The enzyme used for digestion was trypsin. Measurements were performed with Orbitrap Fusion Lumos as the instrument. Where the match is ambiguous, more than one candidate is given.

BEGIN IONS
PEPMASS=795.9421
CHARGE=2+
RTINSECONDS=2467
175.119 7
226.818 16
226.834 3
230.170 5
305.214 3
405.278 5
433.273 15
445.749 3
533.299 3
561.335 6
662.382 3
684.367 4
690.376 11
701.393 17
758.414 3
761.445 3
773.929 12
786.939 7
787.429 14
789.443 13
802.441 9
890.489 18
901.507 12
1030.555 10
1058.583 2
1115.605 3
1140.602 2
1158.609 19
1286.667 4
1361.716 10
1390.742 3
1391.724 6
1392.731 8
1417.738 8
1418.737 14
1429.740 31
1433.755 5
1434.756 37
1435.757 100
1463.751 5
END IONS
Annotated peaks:
175.119 → y1
533.299 → y5
701.393 → y7
802.441 → y8
901.507 → y9
1030.555 → y10
1158.609 → y11
433.273 → b1
561.335 → b2
690.376 → b3
789.443 → b4
890.489 → b5
1058.583 → b7
1115.605 → b8
684.367 → y7-NH3
1140.602 → y11-H2O
1286.667 → b10-NH3
405.278 → a1
662.382 → a3
761.445 → a4
786.939 → prec-H2O++
787.429 → prec-NH3++
305.214 → intact tag
Best hit: (tmtpro)-QQEVTPAGTSIR
Confidence in the match: almost certain
Mods: a TMTpro tag on the N-terminus
Formula: C61[13C]7H116N18[15N]2O23
Calculated monoisotopic mass: 1589.8698 Da
Share of listed intensity explained: 41%
Bonds covered: 8 of 11
Precursor neutral mass: 1589.870 Da